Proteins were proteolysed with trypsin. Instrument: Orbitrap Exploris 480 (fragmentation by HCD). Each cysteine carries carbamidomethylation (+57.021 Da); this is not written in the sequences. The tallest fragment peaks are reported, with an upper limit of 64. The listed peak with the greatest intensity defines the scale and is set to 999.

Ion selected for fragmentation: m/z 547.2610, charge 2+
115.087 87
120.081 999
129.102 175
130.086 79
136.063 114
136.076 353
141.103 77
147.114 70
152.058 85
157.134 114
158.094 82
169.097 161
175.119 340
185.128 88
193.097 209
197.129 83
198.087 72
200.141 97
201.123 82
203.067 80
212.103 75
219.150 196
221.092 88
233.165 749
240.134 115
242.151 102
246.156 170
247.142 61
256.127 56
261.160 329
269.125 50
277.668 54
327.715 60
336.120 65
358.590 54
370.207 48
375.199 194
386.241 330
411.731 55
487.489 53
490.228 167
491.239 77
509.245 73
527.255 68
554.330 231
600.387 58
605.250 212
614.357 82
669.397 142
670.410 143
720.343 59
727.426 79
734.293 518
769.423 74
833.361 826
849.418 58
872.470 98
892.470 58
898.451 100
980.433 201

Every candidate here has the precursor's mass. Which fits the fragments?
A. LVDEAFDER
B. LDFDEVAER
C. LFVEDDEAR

It's C: LFVEDDEAR. The matched b and y ions number 2 for A, 3 for B and 9 for C.

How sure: confident, 99%
Assigned peaks:
m/z 120.081: imm F
m/z 158.094: y1-NH3
m/z 175.119: y1
m/z 219.150: int. FV-CO
m/z 233.165: a2
m/z 246.156: y2
m/z 247.142: int. FV
m/z 261.160: b2
m/z 375.199: y3
m/z 490.228: y4
m/z 605.250: y5
m/z 734.293: y6
m/z 833.361: y7
m/z 980.433: y8